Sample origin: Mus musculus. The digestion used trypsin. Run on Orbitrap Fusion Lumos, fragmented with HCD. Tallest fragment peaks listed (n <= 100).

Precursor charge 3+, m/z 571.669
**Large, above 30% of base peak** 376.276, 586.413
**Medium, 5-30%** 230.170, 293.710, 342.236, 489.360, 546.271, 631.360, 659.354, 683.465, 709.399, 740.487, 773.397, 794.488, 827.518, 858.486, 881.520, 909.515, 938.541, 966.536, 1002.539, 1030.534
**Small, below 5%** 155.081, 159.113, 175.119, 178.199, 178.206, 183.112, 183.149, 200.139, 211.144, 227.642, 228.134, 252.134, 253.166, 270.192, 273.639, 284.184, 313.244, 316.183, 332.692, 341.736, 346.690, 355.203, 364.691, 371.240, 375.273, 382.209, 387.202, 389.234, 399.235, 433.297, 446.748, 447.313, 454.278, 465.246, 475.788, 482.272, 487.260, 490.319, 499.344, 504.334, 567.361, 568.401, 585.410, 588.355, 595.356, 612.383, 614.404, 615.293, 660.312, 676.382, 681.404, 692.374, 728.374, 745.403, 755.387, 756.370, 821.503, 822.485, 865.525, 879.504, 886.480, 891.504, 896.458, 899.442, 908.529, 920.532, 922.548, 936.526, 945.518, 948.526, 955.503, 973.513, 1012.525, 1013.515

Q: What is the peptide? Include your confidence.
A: LREM[Oxidation]LNISGPPLK[TMT6plex]
Estimated probability: 99%
Runners-up: none

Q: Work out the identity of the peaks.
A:
586.413 y3
376.276 y1
773.397 b6
966.536 b9-CH4SO
489.360 y2
342.236 y4++
683.465 y4
293.710 y3++
709.399 b6-CH4SO
1030.534 b9
740.487 y5
546.271 b4
230.170 intact tag
827.518 y6
659.354 b5
858.486 a7
1002.539 a9
909.515 b8-CH4SO
631.360 a5
253.166 b2-NH3
155.081 GP internal
183.149 PL-CO internal
973.513 b8
745.403 a6
273.639 b4++
595.356 b5-CH4SO
822.485 b7-CH4SO
270.192 b2
387.202 b6++
200.139 LN-CO internal
886.480 b7
228.134 LN internal
211.144 PL internal
371.240 a3
399.235 b3
1012.525 b9-H2O
756.370 b6-NH3
945.518 a8
252.134 GPP internal
1013.515 b9-NH3
382.209 b3-NH3
482.272 b4-CH4SO
568.401 y3-H2O
755.387 b6-H2O
487.260 b8++
955.503 b8-H2O